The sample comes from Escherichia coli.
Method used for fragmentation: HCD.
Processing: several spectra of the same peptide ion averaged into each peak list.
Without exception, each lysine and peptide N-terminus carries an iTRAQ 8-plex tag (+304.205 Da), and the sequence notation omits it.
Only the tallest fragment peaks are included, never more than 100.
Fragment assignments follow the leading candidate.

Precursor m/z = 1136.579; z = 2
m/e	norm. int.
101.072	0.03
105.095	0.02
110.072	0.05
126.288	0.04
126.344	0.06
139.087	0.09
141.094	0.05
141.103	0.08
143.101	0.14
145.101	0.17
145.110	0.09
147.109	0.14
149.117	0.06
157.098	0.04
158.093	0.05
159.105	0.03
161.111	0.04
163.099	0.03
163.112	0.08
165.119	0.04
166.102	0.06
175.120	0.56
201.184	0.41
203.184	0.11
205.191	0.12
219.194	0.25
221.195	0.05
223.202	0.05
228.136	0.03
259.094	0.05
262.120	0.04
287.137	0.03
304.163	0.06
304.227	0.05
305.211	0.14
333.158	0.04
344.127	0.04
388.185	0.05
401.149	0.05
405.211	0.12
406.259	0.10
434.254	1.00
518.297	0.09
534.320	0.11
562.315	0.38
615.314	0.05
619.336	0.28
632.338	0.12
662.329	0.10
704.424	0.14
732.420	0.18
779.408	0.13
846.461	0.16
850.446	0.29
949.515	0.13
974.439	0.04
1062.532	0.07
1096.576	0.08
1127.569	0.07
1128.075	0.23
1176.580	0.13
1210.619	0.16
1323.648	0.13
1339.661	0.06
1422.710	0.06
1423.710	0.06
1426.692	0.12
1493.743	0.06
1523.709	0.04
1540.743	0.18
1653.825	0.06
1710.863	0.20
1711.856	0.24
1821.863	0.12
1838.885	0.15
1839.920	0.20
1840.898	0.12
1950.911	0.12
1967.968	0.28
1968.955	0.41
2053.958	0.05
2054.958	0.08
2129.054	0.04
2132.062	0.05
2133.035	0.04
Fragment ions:
175.120	y1 +R
304.163	y2 +E
405.211	y3 +T
518.297	y4 +L
632.338	y5 +N
779.408	y6 +F
850.446	y7 +A
949.515	y8 +V
1096.576	y9 +F
1210.619	y10 +N
1339.661	y11 +E
1426.692	y12 +S
1540.743	y13 +N
1653.825	y14 +L
1710.863	y15 +G
1838.885	y16 +Q
434.254	b1 +E
562.315	b2 +Q
619.336	b3 +G
732.420	b4 +L
846.461	b5 +N
1062.532	b7 +SE
1176.580	b8 +N
1323.648	b9 +F
1422.710	b10 +V
1493.743	b11 +A
158.093	y1-NH3
287.137	y2-NH3
388.185	y3-NH3
615.314	y5-NH3
1523.709	y13-NH3
1821.863	y16-NH3
406.259	a1
534.320	a2
704.424	a4
1127.569	parent-H2O²⁺
1128.075	parent-NH3²⁺
228.136	int LN
262.120	int NF
333.158	int AFN
101.072	immonium Q
305.211	whole tag
1423.710	b10 13C
1711.856	y15 13C
Potential peptides:
#1 EQGLNSENFVAFNLTER (99%)
Mods: only the fixed ones
Elemental formula: C92[13C]7H154N27[15N]O33
Calculated monoisotopic mass: 2271.1438 Da
Matched intensity: 62%